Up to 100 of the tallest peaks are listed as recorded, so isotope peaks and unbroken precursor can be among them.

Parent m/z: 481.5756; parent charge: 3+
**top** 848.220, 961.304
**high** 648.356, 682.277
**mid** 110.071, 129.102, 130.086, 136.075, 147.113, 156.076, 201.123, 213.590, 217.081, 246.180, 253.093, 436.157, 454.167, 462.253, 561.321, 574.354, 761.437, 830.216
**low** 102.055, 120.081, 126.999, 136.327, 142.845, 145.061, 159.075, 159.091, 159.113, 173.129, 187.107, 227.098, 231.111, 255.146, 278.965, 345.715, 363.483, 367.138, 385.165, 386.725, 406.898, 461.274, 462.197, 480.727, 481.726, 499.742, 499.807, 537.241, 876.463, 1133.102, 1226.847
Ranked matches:
#1 HDNSLDISVSEVK, 0.99
Modifications: none
Elemental formula: C60H99N17O24
Precursor mass error: +0.1 ppm
Share of listed intensity explained: 40%
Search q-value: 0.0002
Protein's organism: Flavobacterium johnsoniae
Precursor neutral mass: 1441.705 Da
Order not fixed by the main ion series: H1-D2, S10-E11
Marked peaks: 102.055 imm(E); 110.071 imm(H); 129.102 y1-H2O+; 130.086 y1-NH3+; 147.113 y1+; 246.180 y2+; 253.093 b2+; 367.138 b3+; 436.157 b4-H2O+; 454.167 b4+; 462.253 y4+; 561.321 y5+; 648.356 y6+; 682.277 b6+; 761.437 y7+; 876.463 y8+

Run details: Taxonomy: Flavobacterium johnsoniae. Recorded for this sample: strain: CJ1827 (streptomycin-resistant derivative of ATCC 17061); material: cell lysate; medium: Casitone Yeast Extract (CYE); extract: anti-GFP co-immunoprecipitation after DSSO cross-linking. Protease used: trypsin. Acquisition was done on Q Exactive Plus. Processing: isotope clusters collapsed and converted to charge 1; other peaks left as measured.